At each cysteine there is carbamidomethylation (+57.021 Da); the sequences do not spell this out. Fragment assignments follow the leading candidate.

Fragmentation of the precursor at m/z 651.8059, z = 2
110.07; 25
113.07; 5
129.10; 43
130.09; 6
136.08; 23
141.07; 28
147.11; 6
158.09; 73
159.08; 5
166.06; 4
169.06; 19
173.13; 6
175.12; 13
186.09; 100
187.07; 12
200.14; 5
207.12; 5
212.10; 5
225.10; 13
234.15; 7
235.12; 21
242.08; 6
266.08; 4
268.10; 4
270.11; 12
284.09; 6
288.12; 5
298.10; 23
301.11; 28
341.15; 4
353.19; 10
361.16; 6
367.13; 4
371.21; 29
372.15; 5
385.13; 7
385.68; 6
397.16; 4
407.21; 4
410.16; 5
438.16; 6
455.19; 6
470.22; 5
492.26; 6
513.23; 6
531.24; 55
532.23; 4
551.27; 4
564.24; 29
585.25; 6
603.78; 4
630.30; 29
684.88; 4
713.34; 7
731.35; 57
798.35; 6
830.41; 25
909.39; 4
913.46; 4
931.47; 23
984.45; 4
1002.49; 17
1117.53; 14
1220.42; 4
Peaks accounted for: y1 +K = 147.11, y2 +S = 234.15, y3 +H = 371.21, y4 +C = 531.24, y5 +V = 630.30, y6 +T = 731.35, y7 +V = 830.41, y8 +T = 931.47, y9 +A = 1002.49, y10 +D = 1117.53, b2 +NA = 186.09, b3 +D = 301.11, b4 +A = 372.15, y1-H2O = 129.10, y1-NH3 = 130.09, y3-H2O = 353.19, y4-H2O = 513.23, y6-H2O = 713.34, y8-H2O = 913.46, b2-NH3 = 169.06, b3-NH3 = 284.09, b5-H2O = 455.19, a2 = 158.09, internal AD-CO = 159.08, internal AD = 187.07, internal HS = 225.10, internal DAT-H2O = 270.11, internal DAT = 288.12, internal CH = 298.10, internal TVC = 361.16, Imm-H = 110.07
Best match: NADATVTVCHSK [very strong, 99%]
PTMs: only the fixed ones
Molecular formula: C52H87N17O20S
Calculated monoisotopic mass: 1301.6034 Da
Error: -4.7 ppm
Share of listed intensity explained: 73%
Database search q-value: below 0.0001
Measured neutral mass: 1301.597 Da
Order taken from the database: N1-A2

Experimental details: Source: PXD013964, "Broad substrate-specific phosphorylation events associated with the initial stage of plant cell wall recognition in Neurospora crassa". Taxon: Neurospora crassa. Recorded for this sample: strain: FGSC 2489; genotype: wild type; medium: Vogel's salts, pre-grown on 2% sucrose; treatment: cellobiose; dose: 0.5%; time: 2 minute. The digest was prepared with trypsin. The spectra were recorded on Q Exactive.